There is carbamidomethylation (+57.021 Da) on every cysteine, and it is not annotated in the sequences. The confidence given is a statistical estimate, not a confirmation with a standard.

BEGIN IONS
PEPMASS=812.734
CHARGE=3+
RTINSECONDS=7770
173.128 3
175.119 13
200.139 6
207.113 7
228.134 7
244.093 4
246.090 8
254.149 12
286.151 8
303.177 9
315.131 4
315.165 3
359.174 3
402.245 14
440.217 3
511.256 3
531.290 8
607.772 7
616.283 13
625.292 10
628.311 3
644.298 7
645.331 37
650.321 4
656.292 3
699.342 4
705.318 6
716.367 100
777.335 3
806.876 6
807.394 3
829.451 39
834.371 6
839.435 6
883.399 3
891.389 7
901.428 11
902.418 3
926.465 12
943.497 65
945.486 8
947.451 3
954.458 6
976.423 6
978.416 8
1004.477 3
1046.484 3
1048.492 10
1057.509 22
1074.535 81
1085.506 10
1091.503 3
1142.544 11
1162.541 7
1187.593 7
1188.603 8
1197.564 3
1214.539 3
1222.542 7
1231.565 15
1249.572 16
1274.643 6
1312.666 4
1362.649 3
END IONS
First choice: GTLGEADKEFNSIMNLANEVQR (near certain, 99%)
Modifications: none
Theoretical neutral mass: 2435.1751 Da
Share of listed intensity explained: 78%
Cleavages seen: 14 of 21
Protein's organism: Mytilus edulis
Observed mass: 2435.180 Da
Order not fixed by the main ion series: G1-A6, D7-E9
Identified fragments:
ion	m/z
y1	175.12
internal NL-CO	200.14
internal NL	228.13
internal NE	244.09
internal MN	246.09
b3-H2O	254.15
y2-NH3	286.15
y2	303.18
internal ANE	315.13
internal ADK	315.17
internal IMN	359.17
y3	402.25
b5-H2O	440.22
b6-H2O	511.26
y4	531.29
b12-H2O²⁺	616.28
b12²⁺	625.29
y5-NH3	628.31
y5	645.33
y6-NH3	699.34
y6	716.37
y7	829.45
b9	901.43
y8-NH3	926.47
y8	943.50
y16²⁺	954.46
b10	1048.49
y9-NH3	1057.51
y9	1074.54
b11	1162.54
b12-H2O	1231.57
b12	1249.57
y11	1274.64
b13	1362.65

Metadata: This sample is of Mytilus edulis origin. Experimental condition: material: digestive gland mitochondria; extract: phosphoprotein enrichment; treatment: normoxic control. The protease here was trypsin. MS/MS acquired on Q Exactive.